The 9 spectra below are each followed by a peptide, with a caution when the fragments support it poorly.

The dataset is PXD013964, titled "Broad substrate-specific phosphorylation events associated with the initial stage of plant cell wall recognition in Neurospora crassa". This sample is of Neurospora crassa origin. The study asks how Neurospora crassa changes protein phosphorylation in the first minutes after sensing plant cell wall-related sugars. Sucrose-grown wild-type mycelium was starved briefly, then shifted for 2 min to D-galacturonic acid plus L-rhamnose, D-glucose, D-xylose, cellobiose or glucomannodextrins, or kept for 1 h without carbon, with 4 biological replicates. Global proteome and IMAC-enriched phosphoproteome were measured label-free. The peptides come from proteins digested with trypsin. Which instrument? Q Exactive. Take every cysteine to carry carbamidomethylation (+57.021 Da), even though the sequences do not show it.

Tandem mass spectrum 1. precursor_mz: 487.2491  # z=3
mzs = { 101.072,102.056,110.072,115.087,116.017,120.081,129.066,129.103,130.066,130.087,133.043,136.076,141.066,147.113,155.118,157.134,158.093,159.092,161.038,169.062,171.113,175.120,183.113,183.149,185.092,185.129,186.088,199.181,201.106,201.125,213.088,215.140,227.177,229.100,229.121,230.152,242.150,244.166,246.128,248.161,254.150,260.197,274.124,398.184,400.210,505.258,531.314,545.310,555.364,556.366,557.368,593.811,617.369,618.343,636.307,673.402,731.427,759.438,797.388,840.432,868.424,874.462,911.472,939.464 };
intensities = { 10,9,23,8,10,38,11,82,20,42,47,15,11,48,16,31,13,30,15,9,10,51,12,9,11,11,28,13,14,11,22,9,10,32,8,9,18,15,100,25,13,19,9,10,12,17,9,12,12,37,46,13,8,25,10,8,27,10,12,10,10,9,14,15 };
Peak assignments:
m/z 147.113: y1 +K
m/z 248.161: y2 +T
m/z 593.811: y10 2+
m/z 274.124: b2 +CL
m/z 129.103: y1-H2O
m/z 130.087: y1-NH3
m/z 230.152: y2-H2O
m/z 133.043: a1
m/z 246.128: a2
m/z 398.184: internal PWN
m/z 400.210: internal GWR
m/z 159.092: immonium W
Potential peptides:
#1 CLGWRPWNAATK 0.90

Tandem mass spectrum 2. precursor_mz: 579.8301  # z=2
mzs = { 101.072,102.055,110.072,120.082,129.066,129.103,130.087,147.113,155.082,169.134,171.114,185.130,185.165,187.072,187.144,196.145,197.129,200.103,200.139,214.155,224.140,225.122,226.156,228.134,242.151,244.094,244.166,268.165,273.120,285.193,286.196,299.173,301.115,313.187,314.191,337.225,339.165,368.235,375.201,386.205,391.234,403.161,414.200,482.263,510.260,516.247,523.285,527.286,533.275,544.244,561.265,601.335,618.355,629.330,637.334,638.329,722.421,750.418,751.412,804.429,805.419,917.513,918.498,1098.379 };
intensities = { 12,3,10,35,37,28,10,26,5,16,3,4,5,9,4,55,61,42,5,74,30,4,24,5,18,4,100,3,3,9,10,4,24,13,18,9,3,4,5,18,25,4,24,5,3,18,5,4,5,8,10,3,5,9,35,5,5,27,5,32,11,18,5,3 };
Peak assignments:
m/z 147.113: y1 +K
m/z 244.166: y2 +P
m/z 391.234: y3 +F
m/z 618.355: y5 +NL
m/z 804.429: y7 +GE
m/z 917.513: y8 +I
m/z 242.151: b2 +QI
m/z 129.103: y1-H2O
m/z 130.087: y1-NH3
m/z 226.156: y2-H2O
m/z 601.335: y5-NH3
m/z 224.140: b2-H2O
m/z 225.122: b2-NH3
m/z 337.225: b3-H2O
m/z 523.285: b5-H2O
m/z 637.334: b6-H2O
m/z 750.418: b7-H2O
m/z 751.412: b7-NH3
m/z 101.072: a1
m/z 214.155: a2
m/z 171.114: internal IG
m/z 187.072: internal GE
m/z 200.139: internal NL-CO
m/z 228.134: internal NL
m/z 244.094: internal EN
m/z 301.115: internal GEN
m/z 375.201: internal NLF
m/z 414.200: internal IGEN
m/z 102.055: immonium E
m/z 120.082: immonium F
Potential peptides:
#1 QIIGENLFPK 0.99

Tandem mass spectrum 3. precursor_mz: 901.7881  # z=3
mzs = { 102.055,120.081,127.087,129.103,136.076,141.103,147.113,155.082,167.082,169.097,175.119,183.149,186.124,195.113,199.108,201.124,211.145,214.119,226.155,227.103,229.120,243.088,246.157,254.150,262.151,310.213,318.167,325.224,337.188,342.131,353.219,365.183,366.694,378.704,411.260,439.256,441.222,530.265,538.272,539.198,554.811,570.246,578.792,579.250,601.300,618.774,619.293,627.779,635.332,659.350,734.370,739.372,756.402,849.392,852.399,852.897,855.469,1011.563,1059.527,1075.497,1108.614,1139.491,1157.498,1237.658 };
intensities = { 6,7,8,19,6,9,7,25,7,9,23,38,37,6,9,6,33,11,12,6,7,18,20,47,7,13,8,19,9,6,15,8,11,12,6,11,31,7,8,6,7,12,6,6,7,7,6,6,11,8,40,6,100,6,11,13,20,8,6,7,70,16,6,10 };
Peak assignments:
m/z 175.119: y1 +R
m/z 246.157: y2 +A
m/z 659.350: y7
m/z 756.402: y8 +P
m/z 378.704: y8 2+
m/z 855.469: y9 +V
m/z 1011.563: y11 +GV
m/z 1108.614: y12 +P
m/z 554.811: y12 2+
m/z 1237.658: y13 +E
m/z 539.198: b5
m/z 1157.498: b11
m/z 579.250: b11 2+
m/z 627.779: b12 2+ +P
m/z 739.372: y8-NH3
m/z 441.222: b5-H3PO4
m/z 538.272: b6-H3PO4
m/z 635.332: b7-H3PO4
m/z 318.167: b7-H3PO4 2+
m/z 366.694: b8-H3PO4 2+
m/z 1059.527: b11-H3PO4
m/z 1139.491: b11-H2O
m/z 530.265: b11-H3PO4 2+
m/z 570.246: b11-H2O 2+
m/z 578.792: b12-H3PO4 2+
m/z 618.774: b12-H2O 2+
m/z 127.087: internal PG-CO
m/z 155.082: internal PG
m/z 183.149: internal PI-CO
m/z 195.113: internal PP
m/z 199.108: internal TP
m/z 201.124: internal VE-CO
m/z 211.145: internal PI
m/z 227.103: internal PE
m/z 229.120: internal VE
m/z 254.150: internal PGV
m/z 310.213: internal PIV
m/z 353.219: internal PGVV
m/z 411.260: internal TPIV
m/z 439.256: internal PIVE
m/z 102.055: immonium E
Potential peptides:
#1 ASRGS(ph)PPPPETPIVEPGVVPGGGIEAR 0.80
#2 AS(ph)RGSPPPPETPIVEPGVVPGGGIEAR 0.20
Localization is not certain.

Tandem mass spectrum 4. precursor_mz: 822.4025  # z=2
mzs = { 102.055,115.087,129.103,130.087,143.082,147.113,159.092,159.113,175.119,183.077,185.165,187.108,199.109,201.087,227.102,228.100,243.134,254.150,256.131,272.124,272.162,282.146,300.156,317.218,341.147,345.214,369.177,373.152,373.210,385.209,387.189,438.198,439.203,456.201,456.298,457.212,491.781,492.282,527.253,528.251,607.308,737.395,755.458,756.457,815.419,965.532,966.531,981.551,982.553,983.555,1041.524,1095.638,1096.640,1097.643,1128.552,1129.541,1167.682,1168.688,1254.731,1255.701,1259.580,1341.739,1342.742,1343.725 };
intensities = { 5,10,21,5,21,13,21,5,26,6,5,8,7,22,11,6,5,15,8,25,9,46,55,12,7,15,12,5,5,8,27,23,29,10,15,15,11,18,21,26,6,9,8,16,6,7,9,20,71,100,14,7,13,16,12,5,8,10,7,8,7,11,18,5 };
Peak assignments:
m/z 147.113: y1 +K
m/z 345.214: y3 +PT
m/z 815.419: y8
m/z 1041.524: y10 +PE
m/z 1128.552: y11 +S
m/z 143.082: b2 +AA
m/z 272.124: b3 +E
m/z 385.209: b4 +L
m/z 129.103: y1-H2O
m/z 130.087: y1-NH3
m/z 115.087: a2
m/z 102.055: immonium E
Potential peptides:
#1 AAELMSPENGGLEPTK 0.90

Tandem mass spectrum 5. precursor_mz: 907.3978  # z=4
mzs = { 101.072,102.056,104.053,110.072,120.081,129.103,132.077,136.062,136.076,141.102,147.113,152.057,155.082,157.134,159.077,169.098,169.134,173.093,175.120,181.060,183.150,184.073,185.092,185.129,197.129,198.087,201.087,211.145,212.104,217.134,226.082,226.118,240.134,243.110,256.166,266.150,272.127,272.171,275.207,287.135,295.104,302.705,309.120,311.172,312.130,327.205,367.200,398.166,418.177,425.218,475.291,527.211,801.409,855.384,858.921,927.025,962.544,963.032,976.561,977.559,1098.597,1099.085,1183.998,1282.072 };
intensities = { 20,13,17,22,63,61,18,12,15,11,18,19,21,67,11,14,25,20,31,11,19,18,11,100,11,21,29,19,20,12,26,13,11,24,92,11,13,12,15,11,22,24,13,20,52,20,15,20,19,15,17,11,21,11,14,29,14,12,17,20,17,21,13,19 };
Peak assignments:
m/z 147.113: y1 +K
m/z 275.207: y2 +K
m/z 475.291: y4 +AE
m/z 801.409: y7 +PND
m/z 1282.072: y24 2+
m/z 185.129: b2 +AL
m/z 256.166: b3 +A
m/z 1183.998: b22 2+
m/z 129.103: y1-H2O
m/z 157.134: a2
m/z 226.118: internal GAP
m/z 272.127: internal AEA
m/z 398.166: internal APND
m/z 527.211: internal PNDAE
m/z 101.072: immonium Q
m/z 102.056: immonium E
m/z 110.072: immonium H
Potential peptides:
#1 ALALAEAES(ph)QPVTESEAAHDEHEDSGAPNDAEKK 0.55

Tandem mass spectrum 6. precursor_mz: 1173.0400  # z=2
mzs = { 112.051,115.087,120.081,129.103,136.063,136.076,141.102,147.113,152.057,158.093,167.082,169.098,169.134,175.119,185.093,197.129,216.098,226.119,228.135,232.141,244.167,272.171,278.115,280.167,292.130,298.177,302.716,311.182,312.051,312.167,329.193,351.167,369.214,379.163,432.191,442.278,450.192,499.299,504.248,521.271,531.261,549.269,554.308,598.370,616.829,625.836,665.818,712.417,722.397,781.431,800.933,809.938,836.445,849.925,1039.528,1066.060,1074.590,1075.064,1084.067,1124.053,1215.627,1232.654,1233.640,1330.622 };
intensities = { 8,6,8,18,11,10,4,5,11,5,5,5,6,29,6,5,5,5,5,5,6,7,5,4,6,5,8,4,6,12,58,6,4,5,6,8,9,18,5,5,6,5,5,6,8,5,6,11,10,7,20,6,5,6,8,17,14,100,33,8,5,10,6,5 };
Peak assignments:
m/z 175.119: y1 +R
m/z 232.141: y2 +G
m/z 329.193: y3 +P
m/z 442.278: y4 +L
m/z 499.299: y5 +G
m/z 598.370: y6 +V
m/z 712.417: y7 +N
m/z 549.269: b6
m/z 158.093: y1-NH3
m/z 311.182: y3-H2O
m/z 312.167: y3-NH3
m/z 781.431: y8-H3PO4
m/z 1330.622: y12-H3PO4
m/z 665.818: y12-H3PO4 2+
m/z 849.925: y16-H3PO4 2+
m/z 531.261: b6-H2O
m/z 521.271: a6
m/z 1124.053: p-H3PO4 2+
m/z 216.098: internal TGG
m/z 278.115: internal GGY
m/z 280.167: internal PSI-H2O
m/z 292.130: internal GYA
m/z 298.177: internal PSI
m/z 369.214: internal APSI
m/z 379.163: internal TGGY
m/z 136.076: immonium Y
Potential peptides:
#1 VTGGYAPSIAPS(ph)ERS(ph)NVGLPGR 0.65
#2 VTGGYAPS(ph)IAPSERS(ph)NVGLPGR 0.15
Localization is not certain.

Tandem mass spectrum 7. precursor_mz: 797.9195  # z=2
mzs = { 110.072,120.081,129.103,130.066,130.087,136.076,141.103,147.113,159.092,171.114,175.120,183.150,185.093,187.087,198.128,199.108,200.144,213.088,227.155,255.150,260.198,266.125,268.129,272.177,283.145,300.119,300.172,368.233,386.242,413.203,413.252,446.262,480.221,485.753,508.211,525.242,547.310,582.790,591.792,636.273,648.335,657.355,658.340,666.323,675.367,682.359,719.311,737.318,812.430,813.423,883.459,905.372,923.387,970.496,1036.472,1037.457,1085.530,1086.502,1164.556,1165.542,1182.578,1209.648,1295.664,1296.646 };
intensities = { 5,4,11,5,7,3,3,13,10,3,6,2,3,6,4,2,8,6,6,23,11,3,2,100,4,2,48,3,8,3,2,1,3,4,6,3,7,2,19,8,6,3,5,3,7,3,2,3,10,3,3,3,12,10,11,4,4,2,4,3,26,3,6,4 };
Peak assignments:
m/z 147.113: y1 +K
m/z 260.198: y2 +I
m/z 446.262: y4 +GE
m/z 547.310: y5 +T
m/z 675.367: y6 +Q
m/z 812.430: y7 +H
m/z 883.459: y8 +A
m/z 970.496: y9 +S
m/z 485.753: y9 2+
m/z 1085.530: y10 +D
m/z 1182.578: y11 +P
m/z 591.792: y11 2+
m/z 1295.664: y12 +L
m/z 648.335: y12 2+
m/z 300.172: b2 +WI
m/z 413.252: b3 +L
m/z 129.103: y1-H2O
m/z 130.087: y1-NH3
m/z 657.355: y6-H2O
m/z 658.340: y6-NH3
m/z 1164.556: y11-H2O
m/z 1165.542: y11-NH3
m/z 582.790: y11-H2O 2+
m/z 272.177: a2
m/z 185.093: internal PD-CO
m/z 213.088: internal PD
m/z 266.125: internal HQ
m/z 300.119: internal PDS
m/z 413.203: internal LPDS
m/z 636.273: internal PDSAHQ
m/z 110.072: immonium H
m/z 159.092: immonium W
Potential peptides:
#1 WILPDSAHQTGEIK 0.99

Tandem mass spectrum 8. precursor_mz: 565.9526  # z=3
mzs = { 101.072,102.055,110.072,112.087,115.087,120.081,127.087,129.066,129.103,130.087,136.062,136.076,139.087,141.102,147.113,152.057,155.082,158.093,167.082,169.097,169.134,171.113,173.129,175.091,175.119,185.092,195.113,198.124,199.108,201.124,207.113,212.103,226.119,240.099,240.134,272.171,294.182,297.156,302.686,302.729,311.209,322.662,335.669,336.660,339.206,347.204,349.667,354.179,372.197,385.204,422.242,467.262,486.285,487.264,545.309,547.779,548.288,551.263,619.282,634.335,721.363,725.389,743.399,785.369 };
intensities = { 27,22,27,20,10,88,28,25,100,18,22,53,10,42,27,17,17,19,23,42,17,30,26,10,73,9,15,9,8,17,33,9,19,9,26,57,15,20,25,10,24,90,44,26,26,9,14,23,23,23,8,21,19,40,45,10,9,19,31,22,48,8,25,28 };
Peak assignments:
m/z 175.119: y1 +R
m/z 347.204: y3 +TA
m/z 545.309: y5 +PT
m/z 743.399: y7 +PT
m/z 158.093: y1-NH3
m/z 725.389: y7-H2O
m/z 127.087: b2-NH3 2+
m/z 112.087: immonium R-NH3
Potential peptides:
#1 RLSLAS(ph)STGPTPTTAR 0.40
#2 RLSLASS(ph)TGPTPTTAR 0.20
#3 RLS(ph)LASSTGPTPTTAR 0.20
#4 RLSLASST(ph)GPTPTTAR 0.10
Localization is not certain.

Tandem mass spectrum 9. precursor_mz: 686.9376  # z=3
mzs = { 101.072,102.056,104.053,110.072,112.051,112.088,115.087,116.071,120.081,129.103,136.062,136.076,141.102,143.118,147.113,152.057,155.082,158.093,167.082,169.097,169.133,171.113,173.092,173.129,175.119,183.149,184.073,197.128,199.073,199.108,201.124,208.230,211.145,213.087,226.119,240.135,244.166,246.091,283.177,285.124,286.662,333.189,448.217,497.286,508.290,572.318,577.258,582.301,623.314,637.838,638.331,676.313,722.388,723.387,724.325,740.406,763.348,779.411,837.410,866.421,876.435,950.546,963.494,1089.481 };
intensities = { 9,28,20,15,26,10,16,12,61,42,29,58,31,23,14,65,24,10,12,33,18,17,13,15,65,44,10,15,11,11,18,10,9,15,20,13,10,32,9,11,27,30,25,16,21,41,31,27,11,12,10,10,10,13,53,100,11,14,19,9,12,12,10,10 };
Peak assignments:
m/z 175.119: y1 +R
m/z 333.189: y3 +AS
m/z 448.217: y4 +D
m/z 577.258: y5 +E
m/z 724.325: y6 +F
m/z 837.410: y7 +I
m/z 158.093: y1-NH3
m/z 199.073: b2-H2O
m/z 102.056: a1
m/z 112.088: immonium R-NH3
m/z 120.081: immonium F
Potential peptides:
#1 (ac)-SSEKS(ph)PSTS(ph)EIFEDASR 0.20
#2 (ac)-SSEKS(ph)PS(ph)TSEIFEDASR 0.15
#3 (ac)-SS(ph)EKS(ph)PSTSEIFEDASR 0.15
#4 (ac)-SSEKS(ph)PST(ph)SEIFEDASR 0.10
Localization is not certain.